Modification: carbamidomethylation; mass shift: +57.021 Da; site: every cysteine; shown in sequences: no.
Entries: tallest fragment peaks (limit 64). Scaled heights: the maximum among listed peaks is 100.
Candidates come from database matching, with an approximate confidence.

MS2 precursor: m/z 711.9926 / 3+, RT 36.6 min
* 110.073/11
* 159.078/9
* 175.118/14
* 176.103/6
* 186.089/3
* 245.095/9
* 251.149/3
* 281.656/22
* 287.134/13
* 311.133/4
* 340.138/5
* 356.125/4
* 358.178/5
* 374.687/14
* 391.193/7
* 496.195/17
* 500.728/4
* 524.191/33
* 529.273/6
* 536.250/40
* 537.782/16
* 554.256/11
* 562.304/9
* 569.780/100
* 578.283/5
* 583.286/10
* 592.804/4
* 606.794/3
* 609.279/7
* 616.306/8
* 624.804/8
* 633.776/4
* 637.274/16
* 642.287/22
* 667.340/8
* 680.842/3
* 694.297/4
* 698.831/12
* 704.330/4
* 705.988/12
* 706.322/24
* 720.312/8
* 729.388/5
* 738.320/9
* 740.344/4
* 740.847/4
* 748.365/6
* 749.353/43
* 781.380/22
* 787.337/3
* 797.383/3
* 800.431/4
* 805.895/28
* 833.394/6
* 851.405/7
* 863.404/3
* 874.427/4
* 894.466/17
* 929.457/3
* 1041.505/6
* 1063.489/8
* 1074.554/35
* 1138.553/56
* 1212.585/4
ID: [-17.0265]-QSGMHLTLPDAHDADSGSRR
Match confidence: 99%
Mods: cyclisation to pyroglutamate on the N-terminus
Chemical formula: C86H136N30O32S
Mass error: -4.6 ppm
Backbone bonds with an ion: 10 of 19
Source protein: Tetratricopeptide repeat protein 7A (TTC7A, Q9ULT0)
Location: 657-676
Organism: Homo sapiens
Measured neutral mass: 2132.956 Da
Annotated peaks: y1+ at 175.118; y5+ at 562.304; y5++ at 281.656; y7+ at 748.365; y7++ at 374.687; y9++ at 500.728; y10++ at 536.250; y12++ at 642.287; y13++ at 698.831; y14++ at 749.353; y15++ at 805.895; y16++ at 874.427; b5+ at 524.191; b6+ at 637.274; b7+ at 738.320; b8+ at 851.405; b10+ at 1063.489; y12-NH3++ at 633.776; y14-H2O++ at 740.344; y14-NH3++ at 740.847; y15-NH3++ at 797.383; b7-H2O+ at 720.312; b8-H2O+ at 833.394; a5+ at 496.195; a6+ at 609.279; precursor-H2O+++ at 705.988; precursor-NH3+++ at 706.322; internal-HL at 251.149; imm(H) at 110.073

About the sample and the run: Source organism: Homo sapiens. Enzyme used for proteolysis: trypsin. For these spectra the fragmentation method was HCD.